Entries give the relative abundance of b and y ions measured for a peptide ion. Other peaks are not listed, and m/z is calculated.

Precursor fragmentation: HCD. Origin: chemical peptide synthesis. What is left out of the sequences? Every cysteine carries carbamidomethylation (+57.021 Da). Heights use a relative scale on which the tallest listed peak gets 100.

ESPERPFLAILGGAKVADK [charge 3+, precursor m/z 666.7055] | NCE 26
147.1128 12 y1
217.0819 7 b2
262.1397 4 y2
333.1768 4 y3
344.7030 6 y7(2+)
373.2138 22 y8(2+)
429.7558 46 y9(2+)
432.2453 6 y4
478.7455 8 b8(2+)
486.2979 16 y10(2+)
514.2640 54 b9(2+)
521.8164 7 y11(2+)
560.3402 4 y5
570.8060 38 b10(2+)
627.3481 12 b11(2+)
631.3774 4 y6
655.8588 5 b12(2+)
684.3695 2 b13(2+)
688.3988 20 y7
700.4190 3 y14(2+)
745.4203 100 y8
778.4696 1 y15(2+)
833.4698 4 b16(2+)
842.9908 1 y16(2+)
843.3995 2 b7
858.5043 44 y9
868.9883 3 b17(2+)
891.5173 24 y17(2+)
926.5018 14 b18(2+)
935.0333 2 y18(2+)
956.4836 5 b8
971.5884 8 y10
1027.5208 38 b9
1042.6255 3 y11
1140.6047 26 b10
1253.6888 3 b11

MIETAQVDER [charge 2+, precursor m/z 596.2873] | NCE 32
175.1190 13 y1
245.1318 39 b2
304.1616 51 y2
374.1744 10 b3
419.1885 13 y3
475.2221 3 b4
518.2569 15 y4
646.3155 22 y5
717.3526 31 y6
818.4003 53 y7
947.4429 100 y8
1060.5270 10 y9

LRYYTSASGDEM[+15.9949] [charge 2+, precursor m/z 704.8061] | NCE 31
166.0532 100 y1
270.1924 8 b2
295.0958 18 y2
410.1228 7 y3
467.1442 10 y4
554.1763 15 y5
596.3191 16 b4
625.2134 4 y6
697.3668 12 b5
712.2454 4 y7
784.3988 14 b6
813.2931 2 y8
855.4359 31 b7
942.4680 23 b8
999.4894 16 b9
1114.5164 48 b10
1243.5590 45 b11